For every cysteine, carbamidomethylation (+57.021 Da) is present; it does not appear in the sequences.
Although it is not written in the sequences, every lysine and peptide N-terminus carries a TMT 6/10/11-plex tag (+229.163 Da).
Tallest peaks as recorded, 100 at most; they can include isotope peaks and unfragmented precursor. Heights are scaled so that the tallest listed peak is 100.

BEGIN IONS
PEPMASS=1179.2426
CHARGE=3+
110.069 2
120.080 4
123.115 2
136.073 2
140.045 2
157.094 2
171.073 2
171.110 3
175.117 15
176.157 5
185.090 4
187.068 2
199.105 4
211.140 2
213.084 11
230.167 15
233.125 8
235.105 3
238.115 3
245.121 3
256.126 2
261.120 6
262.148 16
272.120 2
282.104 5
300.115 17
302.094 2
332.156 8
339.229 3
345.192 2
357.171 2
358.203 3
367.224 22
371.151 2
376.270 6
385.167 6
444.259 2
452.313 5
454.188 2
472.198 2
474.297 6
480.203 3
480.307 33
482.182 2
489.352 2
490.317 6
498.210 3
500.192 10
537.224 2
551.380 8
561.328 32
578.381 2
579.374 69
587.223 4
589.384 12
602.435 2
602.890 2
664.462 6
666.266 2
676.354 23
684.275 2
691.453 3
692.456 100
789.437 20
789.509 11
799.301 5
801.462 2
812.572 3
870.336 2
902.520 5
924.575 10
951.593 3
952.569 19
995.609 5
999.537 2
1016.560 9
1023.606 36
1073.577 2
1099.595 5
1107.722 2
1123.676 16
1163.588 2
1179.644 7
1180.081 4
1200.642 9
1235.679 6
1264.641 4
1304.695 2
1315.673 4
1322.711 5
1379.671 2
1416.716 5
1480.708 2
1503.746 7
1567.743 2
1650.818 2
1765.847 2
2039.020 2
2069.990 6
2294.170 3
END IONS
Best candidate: HLVLPYAPDSPTGEDFSTDTM[Oxidation]NIIDSVLSR (firm, 99%)
Elemental formula: C152[13C]4H244N37[15N]O53S; Monoisotopic mass: 3534.7391 Da; Precursor error: -9.4 ppm; Explained intensity: 83%; Backbone bonds with an ion: 22 of 29; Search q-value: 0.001; Protein match: Uncharacterized protein (NEMVEDRAFT_v1g245263, A7SH96); Residues: 425-454; Taxon: Nematostella vectensis; Order taken from the database: P8-D9, P11-F16, V27-L28
Peak annotations: y1+ (175.117); y2+ (262.148); y4+ (474.297); y5+ (561.328); y6+ (676.354); y7+ (789.437); y8+ (902.520); y9+ (1016.560); y10+ (1163.588); y11+ (1264.641); y12+ (1379.671); y13+ (1480.708); y14+ (1567.743); b1+ (367.224); b2+ (480.307); b3+ (579.374); b4+ (692.456); b5+ (789.509); b6+ (952.569); b7+ (1023.606); b9+ (1235.679); b10+ (1322.711); y2-NH3+ (245.121); y3-NH3+ (358.203); y9-NH3+ (999.537); y10-CH4SO+ (1099.595); y11-CH4SO+ (1200.642); y12-CH4SO+ (1315.673); y13-CH4SO+ (1416.716); y14-CH4SO+ (1503.746); y15-CH4SO+ (1650.818); y16-CH4SO+ (1765.847); b10-H2O+ (1304.695); a1+ (339.229); a2+ (452.313); a3+ (551.380); a4+ (664.462); a6+ (924.575); a7+ (995.609); SP-CO internal (157.094); PT-CO internal (171.110); SP internal (185.090); GE internal (187.068); PT internal (199.105); LP internal (211.140); PD internal (213.084); PY-CO internal (233.125); YA internal (235.105); PTG-H2O internal (238.115); PTG internal (256.126); PY internal (261.120); PDS-H2O internal (282.104); PDS internal (300.115); GED internal (302.094); PYA internal (332.156); APDS internal (371.151); PTGE internal (385.167); PDSPT internal (498.210); PTGED internal (500.192); immonium H (110.069); immonium F (120.080); immonium Y (136.073); tag ion (230.167)

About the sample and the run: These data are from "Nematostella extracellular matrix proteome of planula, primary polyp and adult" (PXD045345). Sample from Nematostella vectensis. Sample details: material: decellularized mesoglea (extracellular matrix). The peptides result from digestion with trypsin. Measured on Q Exactive.